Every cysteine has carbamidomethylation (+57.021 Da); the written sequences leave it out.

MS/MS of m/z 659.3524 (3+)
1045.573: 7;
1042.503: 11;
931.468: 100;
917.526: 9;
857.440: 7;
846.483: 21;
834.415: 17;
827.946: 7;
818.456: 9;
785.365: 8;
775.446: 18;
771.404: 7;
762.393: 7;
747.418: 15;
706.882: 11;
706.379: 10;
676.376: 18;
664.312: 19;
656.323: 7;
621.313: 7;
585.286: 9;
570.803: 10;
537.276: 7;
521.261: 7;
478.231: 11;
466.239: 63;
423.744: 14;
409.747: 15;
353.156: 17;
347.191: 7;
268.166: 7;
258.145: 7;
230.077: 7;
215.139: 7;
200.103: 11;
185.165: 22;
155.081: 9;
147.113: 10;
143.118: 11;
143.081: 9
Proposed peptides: {"SQHLPLVAAQPGIWMAEK": 0.99}
Formula: C90H142N24O24S
Calculated mass: 1975.0350 Da
Precursor mass error: +0.2 ppm
Intensity explained: 71%
Backbone bonds with an ion: 12 of 17
Taxon: Escherichia coli
Neutral mass: 1975.035 Da
Order taken from the database: S1-H3, P5-L6, G12-I13, A16-E17
Matched peaks: y1 147.11, y3 347.19, y4 478.23, y5 664.31, y7 834.42, y8 931.47, b3 353.16, b4 466.24, b6 676.38, b7 775.45, b8 846.48, b8++ 423.74, b9 917.53, b10 1045.57, y2-H2O 258.15, y9-NH3 1042.50, y9-H2O++ 521.26, internal AA 143.08, internal PG 155.08, internal AQ 200.10, internal PGI 268.17, internal PGIWM 585.29, internal PGIWMA 656.32

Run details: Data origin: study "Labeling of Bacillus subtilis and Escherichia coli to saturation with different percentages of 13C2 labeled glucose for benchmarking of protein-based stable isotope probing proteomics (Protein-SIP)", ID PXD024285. The study covers Escherichia coli and Bacillus subtilis subsp. subtilis 6051-HGW. Cell pellets lysed in SDS/DTT buffer at 95 °C, FASP tryptic digestion; 400-800 ng peptides on C18 precolumn and 50 cm PepMap C18 column, 140 min gradient, Q Exactive Plus, MS1 resolution 70,000, data-dependent MS/MS. Recorded for this sample: strain: K12; material: cells; medium: M9 minimal medium with glucose; treatment: glucose-2-13C labeling; dose: 0% 13C2 glucose (natural abundance). Proteins were digested with trypsin. The spectra come from Q Exactive Plus, and fragmentation was by HCD.